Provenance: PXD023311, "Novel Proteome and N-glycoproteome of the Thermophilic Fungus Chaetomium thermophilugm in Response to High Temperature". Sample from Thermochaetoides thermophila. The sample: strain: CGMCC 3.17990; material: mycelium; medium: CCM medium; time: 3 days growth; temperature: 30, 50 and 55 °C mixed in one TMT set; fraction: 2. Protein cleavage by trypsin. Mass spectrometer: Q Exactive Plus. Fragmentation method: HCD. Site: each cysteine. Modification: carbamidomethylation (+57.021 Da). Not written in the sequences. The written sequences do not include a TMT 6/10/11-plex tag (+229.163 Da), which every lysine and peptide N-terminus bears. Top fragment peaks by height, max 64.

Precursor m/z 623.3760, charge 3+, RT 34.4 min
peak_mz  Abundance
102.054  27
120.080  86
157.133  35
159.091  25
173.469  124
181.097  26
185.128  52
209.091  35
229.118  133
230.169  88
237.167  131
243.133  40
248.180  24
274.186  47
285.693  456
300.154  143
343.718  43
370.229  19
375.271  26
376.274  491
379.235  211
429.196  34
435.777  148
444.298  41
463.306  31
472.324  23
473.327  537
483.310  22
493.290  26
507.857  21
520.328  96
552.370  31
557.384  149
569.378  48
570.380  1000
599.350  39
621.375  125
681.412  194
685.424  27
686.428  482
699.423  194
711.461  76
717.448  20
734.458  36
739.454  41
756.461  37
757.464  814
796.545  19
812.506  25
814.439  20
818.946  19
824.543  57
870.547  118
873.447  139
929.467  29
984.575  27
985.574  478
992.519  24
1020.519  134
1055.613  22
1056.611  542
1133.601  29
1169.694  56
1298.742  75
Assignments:
* 570.38 = y3
* 757.46 = b5
* 1056.61 = b8
* 473.33 = y2
* 376.27 = y1
* 686.43 = b4
* 985.57 = b7
* 285.69 = y3(2+)
* 681.41 = y4-18
* 699.42 = y4
* 557.38 = b3
* 300.15 = int. AID
* 229.12 = int. ID
* 237.17 = y2(2+)
* 870.55 = b6
* 230.17 = tag ion
* 1298.74 = b10
* 1169.69 = b9
* 185.13 = int. AI
* 739.45 = b5-18
* 444.30 = b2
* 243.13 = int. LE
* 157.13 = int. AI-28
* 429.20 = int. EAID
* 552.37 = y3-18
* 102.05 = immonium E
* 812.51 = y5
Match: TLLEAIDAIEPPK, probability 99%
Modified residues: only the fixed ones | Calculated monoisotopic mass: 1867.1072 Da | Explained intensity: 77% | Cleavages seen: 11 of 12 | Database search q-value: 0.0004 | Protein: Elongation factor 1-alpha (CTHT_0012210, G0S136) | Protein's organism: Chaetomium thermophilum | Measured neutral mass: 1867.106 Da